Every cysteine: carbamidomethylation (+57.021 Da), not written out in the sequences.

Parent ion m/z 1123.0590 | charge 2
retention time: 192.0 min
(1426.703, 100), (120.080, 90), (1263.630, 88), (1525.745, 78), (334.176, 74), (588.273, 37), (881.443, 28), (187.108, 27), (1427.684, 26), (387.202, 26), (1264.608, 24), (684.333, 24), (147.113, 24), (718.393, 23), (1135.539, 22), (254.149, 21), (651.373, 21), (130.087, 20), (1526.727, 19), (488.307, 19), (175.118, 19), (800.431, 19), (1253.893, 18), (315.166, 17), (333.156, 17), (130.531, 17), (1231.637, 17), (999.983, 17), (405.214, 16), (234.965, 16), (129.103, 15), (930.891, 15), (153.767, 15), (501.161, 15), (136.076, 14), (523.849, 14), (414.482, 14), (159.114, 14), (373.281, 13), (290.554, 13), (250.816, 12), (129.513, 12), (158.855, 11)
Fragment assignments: immonium F = 120.08, y(1)-H2O = 129.10, y(1)-NH3 = 130.09, immonium Y = 136.08, y(1) = 147.11, a(2) = 159.11, b(2) = 187.11, internal NSL = 315.17, internal FAN = 333.16, b(3) = 334.18, y(3) = 373.28, b(4)-H2O = 387.20, b(4) = 405.21, y(4) = 488.31, b(6)-H2O = 588.27, y(5) = 651.37, b(8)-H2O = 800.43, y(12) = 1264.61, y(13) = 1427.68, y(14) = 1526.73
Hits:
- SVFANSLVYGASDSN[-17.0265]VYDLLK | 65%
- none of these | 35%
Neutral mass: 2244.103 Da

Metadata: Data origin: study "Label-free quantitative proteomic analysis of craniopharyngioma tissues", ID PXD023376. Source organism: Homo sapiens. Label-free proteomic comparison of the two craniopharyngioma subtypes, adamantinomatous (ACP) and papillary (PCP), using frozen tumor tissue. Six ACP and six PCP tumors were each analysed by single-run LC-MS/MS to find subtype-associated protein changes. Conditions of this sample: material: tumor tissue; clinical group: adamantinomatous craniopharyngioma. Digestion protease: trypsin. Instrument = Q Exactive Plus; fragmentation = HCD.